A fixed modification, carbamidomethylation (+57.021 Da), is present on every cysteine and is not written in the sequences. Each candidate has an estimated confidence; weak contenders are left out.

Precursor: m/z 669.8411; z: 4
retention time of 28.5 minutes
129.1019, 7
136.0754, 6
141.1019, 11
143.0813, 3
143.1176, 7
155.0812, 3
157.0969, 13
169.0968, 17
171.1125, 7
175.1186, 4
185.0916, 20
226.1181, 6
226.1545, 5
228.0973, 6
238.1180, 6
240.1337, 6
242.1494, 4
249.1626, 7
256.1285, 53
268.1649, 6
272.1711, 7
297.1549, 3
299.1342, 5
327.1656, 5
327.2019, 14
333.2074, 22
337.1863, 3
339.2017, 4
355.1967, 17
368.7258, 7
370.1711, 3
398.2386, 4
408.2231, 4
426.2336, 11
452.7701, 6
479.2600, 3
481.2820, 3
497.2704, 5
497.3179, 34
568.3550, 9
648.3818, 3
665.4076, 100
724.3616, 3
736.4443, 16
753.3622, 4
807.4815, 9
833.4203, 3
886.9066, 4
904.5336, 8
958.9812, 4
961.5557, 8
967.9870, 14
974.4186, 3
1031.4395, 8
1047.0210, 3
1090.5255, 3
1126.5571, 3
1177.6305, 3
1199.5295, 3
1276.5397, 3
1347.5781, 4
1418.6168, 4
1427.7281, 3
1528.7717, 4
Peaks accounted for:
m/z 175.1186: y1
m/z 272.1711: y2
m/z 497.3179: y4
m/z 249.1626: y4^2+
m/z 568.3550: y5
m/z 665.4076: y6
m/z 333.2074: y6^2+
m/z 736.4443: y7
m/z 368.7258: y7^2+
m/z 807.4815: y8
m/z 904.5336: y9
m/z 452.7701: y9^2+
m/z 961.5557: y10
m/z 481.2820: y10^2+
m/z 1177.6305: y12
m/z 1427.7281: y14
m/z 1528.7717: y15
m/z 833.4203: y16^2+
m/z 967.9870: y19^2+
m/z 1047.0210: y21^2+
m/z 185.0916: b2
m/z 256.1285: b3
m/z 355.1967: b4
m/z 426.2336: b5
m/z 497.2704: b6
m/z 886.9066: b19^2+
m/z 648.3818: y6-NH3
m/z 958.9812: y19-H2O^2+
m/z 238.1180: b3-H2O
m/z 337.1863: b4-H2O
m/z 408.2231: b5-H2O
m/z 479.2600: b6-H2O
m/z 724.3616: b9-H2O
m/z 157.0969: a2
m/z 327.2019: a4
m/z 398.2386: a5
m/z 141.1019: int PA-CO
m/z 143.0813: int AA
m/z 143.1176: int AV-CO
m/z 155.0812: int GP
m/z 169.0968: int PA
m/z 171.1125: int AV
m/z 226.1181: int GPA
m/z 226.1545: int PK
m/z 240.1337: int APA
m/z 242.1494: int AVA
m/z 268.1649: int PAV
m/z 297.1549: int GPAA
m/z 327.1656: int SAPA
m/z 339.2017: int PAVA
m/z 136.0754: Imm-Y
Hits:
- SPAVAASSAPATHTSYSEGPAAPAPKPR - 99%
Modified residues: none
Elemental formula: C116H182N34O39
Calculated mass: 2675.3303 Da
Matched intensity: 91%
Bond coverage: 20 of 27
Protein match: LIM domain-binding protein 3 (LDB3, O75112)
Position in protein: 369-396
Taxon: Homo sapiens
Measured neutral mass: 2675.335 Da
Residues the ladder does not order: S1-P2, S8-A9, P10-T12, S15-Y16, S17-E18, P25-K26

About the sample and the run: This one is from Homo sapiens. Conditions of this sample: clinical group: histologically normal; time: fetal; material: heart; extract: basic reversed-phase peptide fractionation; method: basic reversed-phase fractionation, LTQ Orbitrap Elite; fraction: 28. Note that fragmentation was by HCD.